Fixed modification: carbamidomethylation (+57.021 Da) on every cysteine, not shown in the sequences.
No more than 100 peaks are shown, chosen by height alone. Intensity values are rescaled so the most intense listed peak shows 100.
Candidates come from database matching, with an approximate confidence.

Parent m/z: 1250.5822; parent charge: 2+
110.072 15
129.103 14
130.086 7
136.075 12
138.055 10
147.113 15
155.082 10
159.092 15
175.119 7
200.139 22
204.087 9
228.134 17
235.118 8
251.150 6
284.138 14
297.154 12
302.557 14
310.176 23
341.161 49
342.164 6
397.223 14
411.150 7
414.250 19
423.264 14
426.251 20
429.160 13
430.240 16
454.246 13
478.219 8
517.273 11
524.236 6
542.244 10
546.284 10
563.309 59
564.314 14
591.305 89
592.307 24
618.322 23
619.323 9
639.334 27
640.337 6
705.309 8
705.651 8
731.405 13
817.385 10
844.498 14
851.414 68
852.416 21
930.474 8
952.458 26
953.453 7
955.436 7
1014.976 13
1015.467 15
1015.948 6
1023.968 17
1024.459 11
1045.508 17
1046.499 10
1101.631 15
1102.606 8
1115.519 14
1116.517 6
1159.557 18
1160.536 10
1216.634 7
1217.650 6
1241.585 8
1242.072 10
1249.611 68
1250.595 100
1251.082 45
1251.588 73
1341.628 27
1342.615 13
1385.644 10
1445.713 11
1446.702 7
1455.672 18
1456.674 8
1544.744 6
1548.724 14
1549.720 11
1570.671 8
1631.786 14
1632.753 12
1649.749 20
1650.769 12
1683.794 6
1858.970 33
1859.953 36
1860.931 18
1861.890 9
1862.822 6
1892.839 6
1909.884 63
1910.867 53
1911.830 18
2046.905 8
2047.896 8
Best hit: GPWIHPEIDNPEYTPDSELYK (0.99)
PTMs: none
Calculated mass: 2499.1594 Da
Matched intensity: 59%
Bond coverage: 15 of 20
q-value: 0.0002
Protein match: Vesicle-fusing ATPase (GEV33_010984, A0A8J6HBT9)
Position in protein: 287-307
Organism: Tenebrio molitor
Order not shown by the fragments: G1-P2, P6-E7, P11-E12, P15-D16, S17-E18
Explained peaks:
| m/z | ion |
|---|---|
| 110.072 | imm H |
| 129.103 | y1-H2O |
| 130.086 | y1-NH3 |
| 136.075 | imm Y |
| 147.113 | y1 |
| 155.082 | b2 |
| 159.092 | imm W |
| 235.118 | internal HP |
| 251.150 | internal IH |
| 284.138 | internal PW |
| 310.176 | y2 |
| 341.161 | b3 |
| 342.164 | b3 iso1 |
| 397.223 | internal PWI |
| 423.264 | y3 |
| 426.251 | a4 |
| 429.160 | internal PDSE |
| 454.246 | b4 |
| 542.244 | internal PDSEL |
| 563.309 | a5 |
| 564.314 | a5 iso1 |
| 591.305 | b5 |
| 592.307 | b5 iso1 |
| 639.334 | y5 |
| 640.337 | y5 iso1 |
| 705.309 | internal PDSELY |
| 817.385 | b7 |
| 851.414 | y7 |
| 852.416 | y7 iso1 |
| 930.474 | b8 |
| 952.458 | y8 |
| 953.453 | y8 iso1 |
| 955.436 | y16^2 |
| 1014.976 | y17-H2O^2 |
| 1023.968 | y17^2 |
| 1045.508 | b9 |
| 1115.519 | y9 |
| 1116.517 | y9 iso1 |
| 1159.557 | b10 |
| 1241.585 | prec-H2O^2 |
| 1242.072 | prec-NH3^2 |
| 1250.595 | prec^2 |
| 1341.628 | y11 |
| 1385.644 | b12 |
| 1455.672 | y12 |
| 1456.674 | y12 iso1 |
| 1548.724 | b13 |
| 1549.720 | b13 iso1 |
| 1570.671 | y13 |
| 1632.753 | b14-NH3 |
| 1649.749 | b14 |
| 1683.794 | y14 |
| 1892.839 | y16-NH3 |
| 1909.884 | y16 |
| 2046.905 | y17 |
| 2047.896 | y17 iso1 |

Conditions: The sample was obtained from Tenebrio molitor. Sample conditions: material: ovary; time: 1 days post-eclosion. Digestion was done with trypsin. Acquired on Q Exactive HF with HCD.